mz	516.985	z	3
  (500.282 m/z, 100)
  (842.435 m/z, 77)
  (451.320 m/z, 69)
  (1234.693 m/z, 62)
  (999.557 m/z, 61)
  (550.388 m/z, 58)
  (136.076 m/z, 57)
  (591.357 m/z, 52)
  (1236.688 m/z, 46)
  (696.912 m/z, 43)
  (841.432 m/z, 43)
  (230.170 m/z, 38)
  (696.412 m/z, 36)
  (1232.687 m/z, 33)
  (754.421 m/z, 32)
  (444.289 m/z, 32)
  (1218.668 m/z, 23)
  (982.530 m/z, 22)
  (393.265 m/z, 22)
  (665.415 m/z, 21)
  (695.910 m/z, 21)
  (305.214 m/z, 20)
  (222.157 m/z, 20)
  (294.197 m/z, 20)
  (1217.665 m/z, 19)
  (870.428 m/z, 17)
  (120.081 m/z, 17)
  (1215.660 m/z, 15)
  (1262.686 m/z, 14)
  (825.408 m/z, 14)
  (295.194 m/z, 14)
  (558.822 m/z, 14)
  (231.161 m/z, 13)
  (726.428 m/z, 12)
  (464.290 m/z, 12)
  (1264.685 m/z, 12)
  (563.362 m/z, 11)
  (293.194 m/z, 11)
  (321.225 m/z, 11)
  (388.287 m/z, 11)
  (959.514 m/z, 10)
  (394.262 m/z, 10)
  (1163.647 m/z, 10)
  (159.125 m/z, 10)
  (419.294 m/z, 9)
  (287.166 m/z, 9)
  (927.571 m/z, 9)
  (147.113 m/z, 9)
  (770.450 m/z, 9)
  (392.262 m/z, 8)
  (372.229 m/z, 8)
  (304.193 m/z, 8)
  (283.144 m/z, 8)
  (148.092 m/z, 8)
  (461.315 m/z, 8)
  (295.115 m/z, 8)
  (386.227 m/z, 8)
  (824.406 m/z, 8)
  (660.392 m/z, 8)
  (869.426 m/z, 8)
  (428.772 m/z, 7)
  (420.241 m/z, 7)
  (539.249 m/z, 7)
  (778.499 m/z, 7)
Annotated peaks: 451.320 is y1 | 550.388 is y2 | 665.415 is y3 | 778.499 is y4 | 461.315 is b1 | 231.161 is b1^2 | 386.227 is b3^2 | 999.557 is b5 | 500.282 is b5^2 | 591.357 is b2-NH3 | 754.421 is b3-NH3 | 982.530 is b5-NH3 | 539.249 is int FYLD | 120.081 is immonium F | 136.076 is immonium Y | 305.214 is whole tag
ID: [TMTpro]-RFYLDVK[TMTpro]
ID confidence: confident
PTMs: a TMTpro tag on the N-terminus and a TMTpro tag on K7
Formula: C61[13C]14H119N13[15N]4O17
Monoisotopic mass: 1547.9321 Da
Cleavages seen: 5 of 6
Stretches of unproven order: F2-Y3

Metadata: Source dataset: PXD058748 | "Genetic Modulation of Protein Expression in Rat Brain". Taxon: Rattus norvegicus. The sample: material: whole brain. Proteolysis: trypsin. Instrument used: Orbitrap Fusion. Fragmentation used: HCD.